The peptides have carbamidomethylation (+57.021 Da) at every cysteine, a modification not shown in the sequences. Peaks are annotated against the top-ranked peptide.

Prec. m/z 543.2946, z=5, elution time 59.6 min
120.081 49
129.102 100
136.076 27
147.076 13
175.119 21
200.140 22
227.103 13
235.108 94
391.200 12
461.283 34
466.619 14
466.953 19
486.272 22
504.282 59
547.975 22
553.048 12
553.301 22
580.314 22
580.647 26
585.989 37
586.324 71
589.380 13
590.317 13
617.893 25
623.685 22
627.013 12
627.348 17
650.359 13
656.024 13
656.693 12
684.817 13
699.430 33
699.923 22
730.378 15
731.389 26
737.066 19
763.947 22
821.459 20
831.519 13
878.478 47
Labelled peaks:
235.108,a2
586.324,y14^3 isotope
504.282,b4
120.081,immonium F
878.478,y14^2
585.989,y14^3
461.283,y4
699.430,y11^2
136.076,immonium Y
617.893,y10^2
200.140,AK internal
763.947,y12^2
547.975,y13^3
623.685,y15^3
486.272,b4-H2O
175.119,y1
821.459,y13^2
466.953,y11^3 isotope
737.066,y18^3
730.378,b6
466.619,y11^3
227.103,PE internal
589.380,y5
831.519,y7
391.200,b3
Top hit: DFKLPENLNDEYFKKNKKSAKR - near certain
Formula: C122H194N34O36
Calculated monoisotopic mass: 2711.4395 Da
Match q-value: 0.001
Organism: Trichoplusia ni
Observed mass: 2711.437 Da

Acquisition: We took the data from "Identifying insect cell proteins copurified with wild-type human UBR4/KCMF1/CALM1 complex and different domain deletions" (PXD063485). Sampled organism(s): Trichoplusia ni. Experimental condition: strain: High Five cells; material: purified recombinant human UBR4/KCMF1/CALM1 complex with copurified insect proteins; extract: HisTrap affinity and size-exclusion purification. The enzyme used for digestion was Asp-N. The peptide ions were fragmented by HCD; the mass spectrometer was Orbitrap Exploris 480.